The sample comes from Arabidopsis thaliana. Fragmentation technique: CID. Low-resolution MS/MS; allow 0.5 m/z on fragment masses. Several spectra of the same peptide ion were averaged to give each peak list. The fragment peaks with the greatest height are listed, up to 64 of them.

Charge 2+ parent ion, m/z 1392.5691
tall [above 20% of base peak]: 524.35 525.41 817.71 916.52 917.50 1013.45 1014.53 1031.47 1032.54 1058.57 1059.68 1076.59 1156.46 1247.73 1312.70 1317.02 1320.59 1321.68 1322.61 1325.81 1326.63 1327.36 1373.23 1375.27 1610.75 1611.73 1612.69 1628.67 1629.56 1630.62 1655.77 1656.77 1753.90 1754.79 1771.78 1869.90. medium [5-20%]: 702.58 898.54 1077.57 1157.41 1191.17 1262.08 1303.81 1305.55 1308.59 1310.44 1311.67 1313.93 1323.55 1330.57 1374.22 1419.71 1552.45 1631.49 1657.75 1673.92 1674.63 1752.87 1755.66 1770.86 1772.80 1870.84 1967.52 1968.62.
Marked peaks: y(6) (702.58), y(7) +D (817.71), y(10) +GS[Phospho]D (1156.46), y(15) (1753.90), y(23)²⁺ (1310.44), b(4) (524.35), b(8) (916.52), b(9) +D (1031.47), b(14) (1628.67), b(23)²⁺ (1305.55), y(10)-H3PO4 (1058.57), y(12)-H3PO4 (1320.59), y(15)-H3PO4 (1655.77), y(16)-H3PO4 (1770.86), b(8)-H2O (898.54), b(9)-H2O (1013.45), b(14)-H2O (1610.75), b(17)-H3PO4 (1869.90), b(4)+i (525.41), b(8)+i (917.50), b(9)+i (1032.54), y(10)-H3PO4+i (1059.68), y(10)+i (1157.41), y(12)-H3PO4+i (1321.68), b(14)+i (1629.56), y(15)-H3PO4+i (1656.77), y(16)-H3PO4+i (1771.78), b(17)-H3PO4+i (1870.84)
Peptide call: [Dimethyl]-HRSN[Deamidated]GYGDDGYDFDGS[Phospho]DDEIATLK[Dimethyl]
Confidence in the match: fair, 70%
Other candidates: [Dimethyl]-HRSN[Deamidated]GYGDDGYDFDGSDDEIAT[Phospho]LK[Dimethyl] [speculative, 20%]